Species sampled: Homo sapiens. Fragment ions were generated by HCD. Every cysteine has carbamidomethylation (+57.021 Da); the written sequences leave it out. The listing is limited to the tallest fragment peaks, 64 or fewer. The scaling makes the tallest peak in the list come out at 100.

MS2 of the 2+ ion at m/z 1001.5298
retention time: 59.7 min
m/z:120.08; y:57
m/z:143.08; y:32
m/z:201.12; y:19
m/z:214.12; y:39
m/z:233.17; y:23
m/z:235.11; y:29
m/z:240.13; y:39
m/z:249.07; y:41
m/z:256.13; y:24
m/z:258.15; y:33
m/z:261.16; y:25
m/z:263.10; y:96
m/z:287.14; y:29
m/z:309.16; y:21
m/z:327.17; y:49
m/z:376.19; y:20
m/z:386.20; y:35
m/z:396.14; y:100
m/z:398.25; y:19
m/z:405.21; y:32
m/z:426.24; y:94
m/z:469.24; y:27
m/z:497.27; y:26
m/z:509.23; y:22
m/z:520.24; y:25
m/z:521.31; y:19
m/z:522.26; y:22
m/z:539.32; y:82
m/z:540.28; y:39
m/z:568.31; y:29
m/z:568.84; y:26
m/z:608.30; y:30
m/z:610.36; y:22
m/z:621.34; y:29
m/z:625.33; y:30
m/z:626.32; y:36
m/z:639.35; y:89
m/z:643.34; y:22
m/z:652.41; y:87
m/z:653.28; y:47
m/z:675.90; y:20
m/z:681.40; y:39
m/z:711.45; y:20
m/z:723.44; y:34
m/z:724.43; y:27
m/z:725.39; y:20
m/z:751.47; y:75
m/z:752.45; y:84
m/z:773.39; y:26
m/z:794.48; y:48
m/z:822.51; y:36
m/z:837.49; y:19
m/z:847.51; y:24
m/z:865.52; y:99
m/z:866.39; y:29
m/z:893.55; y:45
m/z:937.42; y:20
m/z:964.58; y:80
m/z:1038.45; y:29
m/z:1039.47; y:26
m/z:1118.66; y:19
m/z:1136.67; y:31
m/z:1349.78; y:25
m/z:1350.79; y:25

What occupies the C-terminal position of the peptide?
The residue is aspartate (D).

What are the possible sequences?
AAAPGTAVLLVTANVGSLFDD (prob. 0.99)

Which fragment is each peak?
y3 = 396.14, b10 = 865.52, internal PGTAV = 426.24, b8 = 639.35, internal PGTAVL = 539.32, b11 = 964.58, F immonium = 120.08, internal APGT = 327.17, y6 = 653.28, y2 = 249.07, internal AAP = 240.13, b3 = 214.12, b7 = 540.28, internal VTAN = 386.20, internal GSL = 258.15, b2 = 143.08, internal GSLF = 405.21, b13 = 1136.67, b8-H2O = 621.34, internal TAN = 287.14, y8 = 866.39, b6 = 469.24, b15+i = 1350.79, b15 = 1349.78, internal PGT = 256.13, b10-H2O = 847.51, y4 = 509.23, internal LFD = 376.19, b13-H2O = 1118.66

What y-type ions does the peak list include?
y2, y3, y4, y6 and y8.

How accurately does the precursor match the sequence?
The theoretical m/z is 1001.5282, which gives an error of +1.6 ppm.

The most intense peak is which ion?
The peak at m/z 396.14 is y3: the last 3 residues (FDD), charge 1+.